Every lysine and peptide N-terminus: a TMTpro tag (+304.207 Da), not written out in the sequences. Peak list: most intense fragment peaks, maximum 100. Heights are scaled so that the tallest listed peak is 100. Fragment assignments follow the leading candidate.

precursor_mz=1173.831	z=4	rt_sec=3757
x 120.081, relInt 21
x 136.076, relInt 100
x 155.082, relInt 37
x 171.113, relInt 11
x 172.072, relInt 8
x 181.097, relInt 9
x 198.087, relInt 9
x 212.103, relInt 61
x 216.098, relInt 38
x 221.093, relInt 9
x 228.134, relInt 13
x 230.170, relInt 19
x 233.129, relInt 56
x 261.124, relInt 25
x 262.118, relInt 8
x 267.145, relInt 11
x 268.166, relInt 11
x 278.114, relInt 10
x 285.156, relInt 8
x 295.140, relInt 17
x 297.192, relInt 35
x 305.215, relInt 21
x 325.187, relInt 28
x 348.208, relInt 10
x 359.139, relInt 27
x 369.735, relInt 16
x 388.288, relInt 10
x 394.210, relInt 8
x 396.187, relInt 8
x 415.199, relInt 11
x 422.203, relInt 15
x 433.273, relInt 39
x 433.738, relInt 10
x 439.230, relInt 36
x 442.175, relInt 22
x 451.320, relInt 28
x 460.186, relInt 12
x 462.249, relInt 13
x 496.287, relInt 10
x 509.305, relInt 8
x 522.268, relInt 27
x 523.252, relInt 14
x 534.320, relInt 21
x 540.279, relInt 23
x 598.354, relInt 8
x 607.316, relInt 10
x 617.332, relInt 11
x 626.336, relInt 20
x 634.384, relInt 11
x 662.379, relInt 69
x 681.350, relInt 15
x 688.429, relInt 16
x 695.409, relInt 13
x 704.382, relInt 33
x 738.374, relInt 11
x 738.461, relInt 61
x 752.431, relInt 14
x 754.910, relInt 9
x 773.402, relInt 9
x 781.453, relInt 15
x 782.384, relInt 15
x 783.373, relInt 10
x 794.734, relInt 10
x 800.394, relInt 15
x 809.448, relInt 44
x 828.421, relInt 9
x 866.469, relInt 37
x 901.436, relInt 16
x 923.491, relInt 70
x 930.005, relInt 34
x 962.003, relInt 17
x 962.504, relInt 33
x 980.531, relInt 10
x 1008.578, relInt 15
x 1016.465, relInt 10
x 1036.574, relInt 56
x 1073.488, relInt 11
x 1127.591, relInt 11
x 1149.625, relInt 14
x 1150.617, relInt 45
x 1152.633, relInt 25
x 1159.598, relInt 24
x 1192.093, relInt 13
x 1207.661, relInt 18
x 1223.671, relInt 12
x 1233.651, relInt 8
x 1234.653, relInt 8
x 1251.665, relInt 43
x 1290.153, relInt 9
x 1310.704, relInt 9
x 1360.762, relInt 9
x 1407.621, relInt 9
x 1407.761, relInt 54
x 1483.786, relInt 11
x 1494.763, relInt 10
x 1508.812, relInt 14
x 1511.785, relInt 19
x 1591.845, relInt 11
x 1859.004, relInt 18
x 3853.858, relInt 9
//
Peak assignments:
451.320 y1 +K
738.461 y3 +MR
369.735 y3²⁺
1152.633 y7
1310.704 y9 +GT
1407.761 y10 +P
704.382 y10²⁺
1508.812 y11 +T
754.910 y11²⁺
828.421 y12²⁺ +M(+15.99)
962.003 y15²⁺ +PGL
794.734 y20³⁺
433.273 b1 +Q
534.320 b2 +T
662.379 b3 +Q
809.448 b4 +F
866.469 b5 +G
923.491 b6 +G
1036.574 b7 +L
1150.617 b8 +N
1251.665 b9 +T
1511.785 b11 +PY
1591.845 y12-CH4SO
1859.004 y15-CH4SO
930.005 y15-CH4SO²⁺
1233.651 b9-H2O
1494.763 b11-NH3
634.384 a3
781.453 a4
1008.578 a7
1223.671 a9
1483.786 a11
155.082 int PG
171.113 int GL
198.087 int NT-H2O
212.103 int PGG
216.098 int NT
228.134 int LN
233.129 int PY-CO
261.124 int PY
262.118 int FGG
268.166 int PGL
285.156 int GLN
325.187 int PGGL
359.139 int PGGM(+15.99)
415.199 int PYPG
439.230 int PGGLN
460.186 int PGGM(+15.99)T
540.279 int PGGLNT
120.081 F immonium
136.076 Y immonium
305.215 whole tag
962.504 y15²⁺ M+1
1234.653 b9-H2O M+1
Plausible peptides:
  QTQFGGLNTPYPGGLNTPYPGGM(+15.99)TPGLM(+15.99)TPGTGELDMRK, confident
Modified residues: oxidation on M23 and oxidation on M28; Theoretical neutral mass: 4691.3319 Da; Explained intensity: 71%; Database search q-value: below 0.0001; From protein: Pre-mRNA-processing factor 6 (PRPF6, O94906); Residues: 204-242; Organism: Homo sapiens; Neutral mass: 4691.295 Da; Order not shown by the fragments: P10-Y11, P12-Y19, P20-T24, P25-L27, G31-T32, G33-D36, M37-R38

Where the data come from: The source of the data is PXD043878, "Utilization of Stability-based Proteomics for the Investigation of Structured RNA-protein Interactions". Organism of origin: Homo sapiens. Sample conditions: strain: LNCaP; material: nuclear lysate. Proteolysis was carried out with trypsin. The peptide ions were fragmented by HCD; the mass spectrometer was Orbitrap Exploris 480.